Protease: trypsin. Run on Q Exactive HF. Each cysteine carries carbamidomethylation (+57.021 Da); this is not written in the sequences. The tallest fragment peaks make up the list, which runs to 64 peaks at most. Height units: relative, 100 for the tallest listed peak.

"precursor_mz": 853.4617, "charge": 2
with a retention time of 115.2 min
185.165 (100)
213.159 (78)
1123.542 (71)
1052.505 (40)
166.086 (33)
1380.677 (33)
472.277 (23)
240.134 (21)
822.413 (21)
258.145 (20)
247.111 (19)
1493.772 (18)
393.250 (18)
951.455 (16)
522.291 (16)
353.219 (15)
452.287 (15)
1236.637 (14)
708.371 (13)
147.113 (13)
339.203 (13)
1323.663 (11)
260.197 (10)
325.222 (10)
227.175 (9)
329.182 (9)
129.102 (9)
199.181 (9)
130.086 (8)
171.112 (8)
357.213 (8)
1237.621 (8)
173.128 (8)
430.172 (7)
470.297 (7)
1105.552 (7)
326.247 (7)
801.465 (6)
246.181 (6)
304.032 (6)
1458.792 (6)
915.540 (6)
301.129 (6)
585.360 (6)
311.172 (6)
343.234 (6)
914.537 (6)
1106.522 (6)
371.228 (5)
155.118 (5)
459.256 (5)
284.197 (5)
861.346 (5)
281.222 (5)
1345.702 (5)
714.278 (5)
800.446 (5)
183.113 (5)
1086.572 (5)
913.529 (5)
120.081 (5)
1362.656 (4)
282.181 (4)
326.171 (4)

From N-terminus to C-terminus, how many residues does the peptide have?
Peptide length = 15 residues.

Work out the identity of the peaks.
185.17 is a(2); 213.16 is b(2); 1123.54 is y(9); 1052.51 is y(8); 1380.68 is y(12); 240.13 is internal LGS-H2O; 822.41 is y(6); 258.15 is internal LGS; 1493.77 is y(13); 393.25 is y(3); 951.46 is y(7); 522.29 is y(4); 452.29 is b(5)-H2O; 708.37 is y(5); 147.11 is y(1); 1323.66 is y(11); 227.18 is internal IL; 329.18 is internal GSIA; 129.10 is y(1)-H2O; 199.18 is internal IL-CO; 130.09 is y(1)-NH3; 171.11 is internal LG; 430.17 is internal ENW; 470.30 is b(5); 326.25 is b(3); 246.18 is y(2); 301.13 is internal NW; 1106.52 is y(9)-NH3; 371.23 is internal ILGS; 284.20 is internal ILG; 120.08 is Imm-F; 1362.66 is y(12)-H2O

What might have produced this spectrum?
VILGSIATENWEFVK [confident, 99%]

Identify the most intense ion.
The peak at m/z 185.165 is the ion a(2), which here means the first 2 residues (VI), charge 1+, minus CO.

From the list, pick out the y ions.
y1, y2, y3, y4, y5, y6, y7, y8, y9, y11, y12 and y13.

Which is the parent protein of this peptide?
1-(5-phosphoribosyl)-5-[(5-phosphoribosylamino)methylideneamino] imidazole-4-carboxamide isomerase (hisA, A0ABN0BCJ9), residues 102 to 116.

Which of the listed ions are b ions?
b2, b3 and b5.